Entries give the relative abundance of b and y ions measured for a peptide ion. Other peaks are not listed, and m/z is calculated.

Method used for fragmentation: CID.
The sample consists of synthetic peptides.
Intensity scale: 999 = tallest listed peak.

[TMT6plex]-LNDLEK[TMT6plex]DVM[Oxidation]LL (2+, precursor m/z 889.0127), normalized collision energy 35
572.32	444	b3
586.36	55	b6++
643.87	999	b7++
693.41	333	b8++
766.92	278	b9++
814.45	166	b5
823.47	500	b10++
963.57	55	y6
1205.70	222	y8

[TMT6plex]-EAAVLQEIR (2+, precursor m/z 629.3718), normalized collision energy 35
288.20	849	y2
359.21	260	b1
417.25	30	y3
430.25	190	b2
501.29	350	b3
545.30	60	y4
600.36	739	b4
658.39	150	y5
713.44	420	b5
757.46	130	y6
828.49	200	y7
841.50	330	b6
899.53	390	y8
970.54	999	b7
1083.62	160	b8

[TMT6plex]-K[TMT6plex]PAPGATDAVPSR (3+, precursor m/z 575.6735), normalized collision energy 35
175.12	80	y1
229.64	20	y4++
294.22	150	b1++
322.67	10	y6++
342.74	130	b2++
359.20	170	y3
373.20	50	y7++
378.26	310	b3++
426.79	30	b4++
437.22	40	y9++
455.30	140	b5++
458.27	90	y4
485.75	180	y10++
490.82	150	b6++
521.27	120	y11++
529.31	669	y5
541.34	120	b7++
587.43	160	b1
598.86	999	b8++
634.37	310	b9++
644.34	90	y6
683.91	480	b10++
732.43	30	b11++
745.38	80	y7
755.52	80	b3
775.95	230	b12++
816.42	70	y8
852.57	10	b4
873.44	50	y9
909.59	20	b5
970.50	220	y10
980.63	20	b6
1041.53	20	y11
1138.59	130	y12

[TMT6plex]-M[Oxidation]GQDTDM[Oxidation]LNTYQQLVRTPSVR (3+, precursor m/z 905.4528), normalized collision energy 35
677.31	999	b4
893.39	500	b6
911.49	999	y15++
1019.52	999	y17++
1169.58	500	y20++
1270.62	500	b20++

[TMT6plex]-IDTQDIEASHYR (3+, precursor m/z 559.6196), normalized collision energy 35
175.12	40	y1
238.12	50	y3++
281.64	50	y4++
317.16	140	y5++
338.18	190	y2
343.25	40	b1
381.68	120	y6++
438.22	340	y7++
458.28	390	b2
475.24	190	y3
495.74	120	y8++
562.27	10	y4
610.29	100	y10++
633.31	549	y5
670.34	70	b10++
687.39	290	b4
751.87	70	b11++
762.35	799	y6
802.41	999	b5
875.44	60	y7
915.50	110	b6
990.46	70	y8
1044.54	60	b7
1115.58	20	b8
1202.61	10	b9

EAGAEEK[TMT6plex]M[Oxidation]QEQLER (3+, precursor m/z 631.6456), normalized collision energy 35
201.09	38	b2
258.11	101	b3
304.16	190	y2
329.15	38	b4
401.71	51	y6++
417.25	253	y3
458.19	101	b5
472.75	38	b7++
475.22	177	y7++
545.30	619	y4
546.27	367	b8++
587.23	228	b6
610.29	746	b9++
653.85	822	y8++
674.35	721	y5
718.37	999	y9++
738.85	51	b11++
782.90	784	y10++
795.39	76	b12++
802.41	417	y6
818.41	101	y11++
846.92	557	y12++
859.91	126	b13++
882.44	25	y13++
944.49	63	b7
949.44	367	y7

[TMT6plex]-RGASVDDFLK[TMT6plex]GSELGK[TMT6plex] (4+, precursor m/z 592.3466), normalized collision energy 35
257.67	10	b3++
273.69	20	y3++
301.18	40	b4++
350.72	40	b5++
376.28	90	y1
386.27	30	b1
408.23	769	b6++
410.24	30	y6++
430.61	60	y8+++
433.30	589	y2
443.29	10	b2
465.75	879	b7++
516.64	579	b10+++
517.98	20	y10+++
535.64	200	b11+++
539.28	230	b8++
546.38	360	y3
556.32	20	y11+++
564.65	290	b12+++
588.87	70	y7++
595.82	30	b9++
601.36	10	b4
618.35	30	y13+++
642.03	10	y14+++
645.36	20	b14+++
664.37	100	b15+++
675.42	150	y4
700.43	20	b5
718.95	999	y9++
762.46	80	y5
774.45	120	b10++
776.46	709	y10++
802.96	40	b11++
815.46	40	b6
819.48	160	y6
833.97	60	y11++
846.48	30	b12++
883.51	20	y12++
911.00	130	b13++
927.02	10	y13++
930.48	40	b7
996.05	10	b15++
1077.55	20	b8
1190.64	10	b9

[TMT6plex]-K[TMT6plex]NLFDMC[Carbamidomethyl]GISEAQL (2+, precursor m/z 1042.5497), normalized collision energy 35
331.20	10	y3
547.27	30	y5
587.43	50	b1
660.36	20	y6
684.36	80	b7++
701.47	40	b2
712.88	270	b8++
717.38	10	y7
769.42	190	b9++
812.93	230	b10++
814.56	60	b3
877.41	579	y8
912.97	779	b12++
961.62	80	b4
977.00	999	b13++
1008.45	70	y9
1076.65	370	b5
1207.69	70	b6
1367.72	50	b7
1424.74	30	b8
1537.83	100	b9
1624.86	20	b10
1753.90	20	b11
1824.94	30	b12